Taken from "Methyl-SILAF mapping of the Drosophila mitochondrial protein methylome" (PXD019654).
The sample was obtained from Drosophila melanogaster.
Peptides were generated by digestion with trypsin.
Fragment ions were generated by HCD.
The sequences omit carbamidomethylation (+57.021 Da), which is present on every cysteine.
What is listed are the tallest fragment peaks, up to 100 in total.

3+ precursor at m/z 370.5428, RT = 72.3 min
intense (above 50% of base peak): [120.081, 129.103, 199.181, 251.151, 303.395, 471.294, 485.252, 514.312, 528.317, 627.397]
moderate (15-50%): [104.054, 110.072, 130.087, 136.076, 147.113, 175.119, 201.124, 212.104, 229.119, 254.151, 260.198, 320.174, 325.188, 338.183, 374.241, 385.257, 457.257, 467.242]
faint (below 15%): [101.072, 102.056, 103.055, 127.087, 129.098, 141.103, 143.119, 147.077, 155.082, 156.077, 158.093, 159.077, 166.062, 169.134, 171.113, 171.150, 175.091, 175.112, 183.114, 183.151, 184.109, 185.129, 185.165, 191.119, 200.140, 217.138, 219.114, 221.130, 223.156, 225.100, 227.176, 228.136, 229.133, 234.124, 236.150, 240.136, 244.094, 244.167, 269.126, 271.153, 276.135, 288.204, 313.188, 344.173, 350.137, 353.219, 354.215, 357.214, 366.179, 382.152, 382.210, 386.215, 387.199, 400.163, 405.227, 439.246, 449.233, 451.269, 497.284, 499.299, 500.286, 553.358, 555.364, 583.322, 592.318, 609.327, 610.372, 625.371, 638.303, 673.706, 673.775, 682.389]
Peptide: LHSFPGPNIK
Estimated confidence: 0.99
Modified residues: none
Calculated mass: 1108.6029 Da
Mass error: +3.3 ppm
Bonds covered: 8 of 9
Protein match: Large ribosomal subunit protein mL39 (mRpL39, Q9VUJ0)
Taxon: Drosophila melanogaster
Observed mass: 1108.607 Da
Termini: one end was not made by the enzyme
Fragment matches:
immonium F: 120.081
b(2): 251.151
y(4): 471.294
y(1)-18: 129.103
y(5): 528.317
b(4): 485.252
y(1): 147.113
b(4)-18: 467.242
b(3): 338.183
immonium H: 110.072
b(3)-18: 320.174
int. PNI: 325.188
y(1)-17: 130.087
y(2): 260.198
a(4): 457.257
y(3): 374.241
int. GPN: 269.126
int. PGPN: 366.179
y(3)-17: 357.214
y(6): 625.371
b(4)-18^2: 234.124
y(4)^2: 236.150
y(6)^2: 313.188
int. GPNI: 382.210
a(2): 223.156